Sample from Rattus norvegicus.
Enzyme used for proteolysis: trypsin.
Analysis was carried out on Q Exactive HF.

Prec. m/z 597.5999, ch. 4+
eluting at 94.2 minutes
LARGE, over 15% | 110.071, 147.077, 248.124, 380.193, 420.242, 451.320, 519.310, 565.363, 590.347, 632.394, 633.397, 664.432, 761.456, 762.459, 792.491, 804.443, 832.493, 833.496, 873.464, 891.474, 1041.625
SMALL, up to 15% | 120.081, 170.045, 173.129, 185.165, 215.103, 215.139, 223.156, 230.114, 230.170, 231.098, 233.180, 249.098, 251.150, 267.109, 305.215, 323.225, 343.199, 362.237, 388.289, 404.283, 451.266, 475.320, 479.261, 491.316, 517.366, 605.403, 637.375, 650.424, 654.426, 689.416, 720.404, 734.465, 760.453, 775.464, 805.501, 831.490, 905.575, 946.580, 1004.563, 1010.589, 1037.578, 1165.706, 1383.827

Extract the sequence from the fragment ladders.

The neutral mass of the precursor (m/z 597.5999, 4+) is 2386.370 Da.

y ions read from the C-terminal end; the starting point is water plus a proton (19.018):
y1 451.320: +432.302 = K(+304.21)
y2 565.363: +114.043 = N
y3 664.432: +99.069 = V
y4 792.491: +128.059 = Q
y5 905.575: +113.084 = L/I
y? 1383.827: +478.252 = a gap (residues unknown)
End of the y ladder to MH+: 1003.55 = a gap (residues unknown)

Beginning at a proton (1.007), read the b ions from the N-terminus:
b1 362.237: +361.230 = G with the terminal +304.21
b2 475.320: +113.083 = L/I
b3 590.347: +115.027 = D
b4 689.416: +99.069 = V
b5 804.443: +115.027 = D
b6 891.474: +87.031 = S
b7 1004.563: +113.089 = L/I

Partial sequence: (+304.21)-GLDVDSL[478.252 Da]LQVNK(+304.21). L is written for L/I.

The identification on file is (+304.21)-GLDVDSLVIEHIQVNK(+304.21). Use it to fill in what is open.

- VIEH: calculated 478.254, observed 478.252
The peptide's calculated mass is 2386.372 Da.

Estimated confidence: high
Matched peaks: Imm-H 110.071, cleaved tag 305.215, b1 362.237, int IEH 380.193, y1 451.320, b2 475.320, int VIEH 479.261, y2 565.363, b3 590.347, y3 664.432, b4 689.416, y4-NH3 775.464, y4 792.491, b5 804.443, b6-H2O 873.464, b6 891.474, y5 905.575, b7 1004.563, y9 1383.827